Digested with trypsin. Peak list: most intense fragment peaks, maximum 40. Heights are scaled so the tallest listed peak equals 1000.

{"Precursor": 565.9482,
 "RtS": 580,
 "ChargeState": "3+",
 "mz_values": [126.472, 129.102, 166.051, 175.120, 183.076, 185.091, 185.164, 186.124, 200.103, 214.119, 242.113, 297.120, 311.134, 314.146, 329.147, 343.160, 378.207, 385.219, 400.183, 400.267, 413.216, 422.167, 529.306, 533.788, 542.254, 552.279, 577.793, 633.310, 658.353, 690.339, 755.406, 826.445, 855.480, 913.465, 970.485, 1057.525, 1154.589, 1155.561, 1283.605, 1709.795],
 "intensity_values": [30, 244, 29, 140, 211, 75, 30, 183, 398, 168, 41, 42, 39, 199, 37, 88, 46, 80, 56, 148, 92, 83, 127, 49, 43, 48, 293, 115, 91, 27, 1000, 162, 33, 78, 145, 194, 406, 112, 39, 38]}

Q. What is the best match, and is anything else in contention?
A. AQNVEPSGSAPEEPKR
Assignment confidence: confident

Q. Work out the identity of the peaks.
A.
- 175.120: y1 +R
- 400.267: y3 +PK
- 529.306: y4 +E
- 658.353: y5 +E
- 755.406: y6 +P
- 378.207: y6++
- 826.445: y7 +A
- 913.465: y8 +S
- 970.485: y9 +G
- 1057.525: y10 +S
- 1154.589: y11 +P
- 577.793: y11++
- 1283.605: y12 +E
- 200.103: b2 +AQ
- 314.146: b3 +N
- 413.216: b4 +V
- 542.254: b5 +E
- 633.310: y12-H2O++
- 183.076: b2-NH3
- 297.120: b3-NH3
- 385.219: a4
- 185.091: int PS
- 186.124: int NV-CO
- 214.119: int NV
- 242.113: int PSG
- 329.147: int PSGS
- 343.160: int NVE
- 400.183: int PSGSA

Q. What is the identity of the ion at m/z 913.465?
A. For m/z 913.465, the assignment is y8: the last 8 residues (SAPEEPKR), charge 1+.